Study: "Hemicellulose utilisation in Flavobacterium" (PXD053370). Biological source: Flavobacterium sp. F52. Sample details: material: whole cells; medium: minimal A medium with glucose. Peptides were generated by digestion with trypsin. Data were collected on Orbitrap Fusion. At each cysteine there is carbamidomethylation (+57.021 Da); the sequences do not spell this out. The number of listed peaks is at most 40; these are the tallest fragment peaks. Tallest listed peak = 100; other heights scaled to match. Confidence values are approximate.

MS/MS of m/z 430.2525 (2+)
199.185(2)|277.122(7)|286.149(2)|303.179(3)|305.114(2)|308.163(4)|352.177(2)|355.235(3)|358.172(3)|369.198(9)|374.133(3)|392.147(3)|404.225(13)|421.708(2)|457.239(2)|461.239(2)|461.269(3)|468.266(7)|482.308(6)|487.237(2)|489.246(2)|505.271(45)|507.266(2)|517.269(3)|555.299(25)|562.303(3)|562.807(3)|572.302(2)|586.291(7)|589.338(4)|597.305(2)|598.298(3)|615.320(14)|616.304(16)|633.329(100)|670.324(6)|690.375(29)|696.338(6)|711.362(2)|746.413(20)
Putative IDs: {"IIQTTAGR": 0.99}
Mass error: -2.2 ppm
Explained intensity: 58%
Bond coverage: 5 of 7
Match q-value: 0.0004
Stretches of unproven order: A6-R8
Peak identities:
  303.179 y3
  404.225 y4
  505.271 y5
  633.329 y6
  746.413 y7
  355.235 b3
  286.149 y3-NH3
  615.320 y6-H2O
  616.304 y6-NH3
  308.163 y6-H2O++